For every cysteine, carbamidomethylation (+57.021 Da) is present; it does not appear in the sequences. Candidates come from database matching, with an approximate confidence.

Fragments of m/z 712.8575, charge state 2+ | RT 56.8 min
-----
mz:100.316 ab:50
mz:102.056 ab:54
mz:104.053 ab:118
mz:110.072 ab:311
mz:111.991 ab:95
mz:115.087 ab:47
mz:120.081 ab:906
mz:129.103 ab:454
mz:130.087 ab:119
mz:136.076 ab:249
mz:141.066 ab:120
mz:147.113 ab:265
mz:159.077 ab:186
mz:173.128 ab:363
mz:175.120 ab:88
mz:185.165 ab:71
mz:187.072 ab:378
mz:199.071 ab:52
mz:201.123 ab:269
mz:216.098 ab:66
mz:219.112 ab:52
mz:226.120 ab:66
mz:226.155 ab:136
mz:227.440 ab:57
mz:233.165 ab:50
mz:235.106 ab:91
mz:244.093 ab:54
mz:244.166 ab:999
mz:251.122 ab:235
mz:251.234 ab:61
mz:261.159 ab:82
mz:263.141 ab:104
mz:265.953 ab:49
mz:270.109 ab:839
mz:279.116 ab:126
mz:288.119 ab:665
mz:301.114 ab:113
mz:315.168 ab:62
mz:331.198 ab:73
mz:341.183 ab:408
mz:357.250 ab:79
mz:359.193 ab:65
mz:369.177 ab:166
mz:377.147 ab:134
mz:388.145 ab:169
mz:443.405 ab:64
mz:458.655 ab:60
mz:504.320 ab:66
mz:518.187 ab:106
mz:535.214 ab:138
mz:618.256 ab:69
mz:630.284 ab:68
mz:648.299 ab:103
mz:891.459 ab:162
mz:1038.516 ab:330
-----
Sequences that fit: {"ADTVFSANDFLPK": "high, 99%"}
PTMs: none; Elemental formula: C65H97N15O21; Monoisotopic mass: 1423.6983 Da; Precursor error: +1.5 ppm; Precursor neutral mass: 1423.700 Da; Residues whose order the peaks leave open: A1-D2, V4-F5, S6-D9
What each peak is: 147.11 y1, 244.17 y2, 357.25 y3, 504.32 y4, 891.46 y8, 187.07 b2, 288.12 b3, 129.10 y1-H2O, 130.09 y1-NH3, 226.16 y2-H2O, 270.11 b3-H2O, 369.18 b4-H2O, 159.08 a2, 173.13 int. TV-CO, 201.12 int. TV, 233.17 int. FL-CO, 235.11 int. FS, 261.16 int. FL, 301.11 int. AND, 377.15 int. NDF, 388.15 int. SAND, 120.08 imm(F)

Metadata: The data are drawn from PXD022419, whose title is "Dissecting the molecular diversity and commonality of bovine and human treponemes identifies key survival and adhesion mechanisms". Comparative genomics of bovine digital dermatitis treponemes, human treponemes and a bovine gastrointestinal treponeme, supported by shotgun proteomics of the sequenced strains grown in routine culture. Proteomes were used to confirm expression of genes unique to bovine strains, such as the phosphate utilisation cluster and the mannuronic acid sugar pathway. Conditions of this sample: organism: Treponema pedis; material: cell pellet. The proteins underwent trypsin digestion. Acquisition instrument: Q Exactive.